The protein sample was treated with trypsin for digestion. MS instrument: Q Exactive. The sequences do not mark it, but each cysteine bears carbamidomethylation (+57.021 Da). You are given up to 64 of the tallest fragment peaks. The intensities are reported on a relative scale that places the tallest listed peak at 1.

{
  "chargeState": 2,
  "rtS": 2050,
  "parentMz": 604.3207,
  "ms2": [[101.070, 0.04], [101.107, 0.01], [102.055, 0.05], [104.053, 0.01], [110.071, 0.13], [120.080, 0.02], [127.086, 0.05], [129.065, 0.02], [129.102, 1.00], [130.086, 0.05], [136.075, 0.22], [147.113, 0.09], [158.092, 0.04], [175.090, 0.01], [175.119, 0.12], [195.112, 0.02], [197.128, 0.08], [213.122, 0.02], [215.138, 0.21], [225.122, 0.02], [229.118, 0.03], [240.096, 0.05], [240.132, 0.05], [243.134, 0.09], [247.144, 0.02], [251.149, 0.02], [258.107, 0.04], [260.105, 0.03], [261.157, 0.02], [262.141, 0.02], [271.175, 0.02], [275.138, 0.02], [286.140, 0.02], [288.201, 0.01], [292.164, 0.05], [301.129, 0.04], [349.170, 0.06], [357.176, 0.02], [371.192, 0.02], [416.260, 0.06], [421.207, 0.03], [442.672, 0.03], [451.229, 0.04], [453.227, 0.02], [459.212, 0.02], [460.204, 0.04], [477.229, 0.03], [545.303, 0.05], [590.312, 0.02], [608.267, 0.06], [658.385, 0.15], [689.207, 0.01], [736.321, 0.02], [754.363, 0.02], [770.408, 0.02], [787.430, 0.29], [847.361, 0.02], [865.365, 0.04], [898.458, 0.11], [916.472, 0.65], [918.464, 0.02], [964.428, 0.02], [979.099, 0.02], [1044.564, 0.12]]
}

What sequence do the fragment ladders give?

The 2+ precursor at m/z 604.3207 corresponds to a neutral mass of 1206.627 Da.

y series read C-terminus first; origin at water plus a proton (19.018):
y1 175.119: +156.101 = R
y2 288.201: +113.082 = L/I
y3 416.260: +128.059 = Q
y4 545.303: +129.043 = E
y5 658.385: +113.082 = L/I
y6 787.430: +129.045 = E
y7 916.472: +129.042 = E
y8 1044.564: +128.092 = K
MH+ - last y ion: 163.07 = Y

b-ion ladder, read starting at the N-terminus, from a single proton (1.007):
b2 292.164: +291.157 = maybe K + Y; order not shown
b3 421.207: +129.043 = E

The matched peptide reads YKEELEQLR and has a calculated mass of 1206.624 Da. The steps do not tell L from I, so the letters chosen there are not shown by the ladders.

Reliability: 99%
Interpreted peaks: Q immonium (101.070) | K immonium (101.107) | E immonium (102.055) | Y immonium (136.075) | y1-NH3 (158.092) | y1 (175.119) | internal-EQ-H2O (240.096) | internal-EQ (258.107) | y2-NH3 (271.175) | b2-NH3 (275.138) | y2 (288.201) | b2 (292.164) | internal-LEQ (371.192) | y3 (416.260) | b3 (421.207) | y4 (545.303) | y5 (658.385) | y6-NH3 (770.408) | y6 (787.430) | y7-H2O (898.458) | y7 (916.472) | y8 (1044.564)
Likely also present: ELVEQMQSDK (2+, m/z 603.79): y1 (147.113) | b2 (243.134) | y2 (262.141) | y3 (349.170) | y4 (477.229) | y5 (608.267) | y7 (865.365)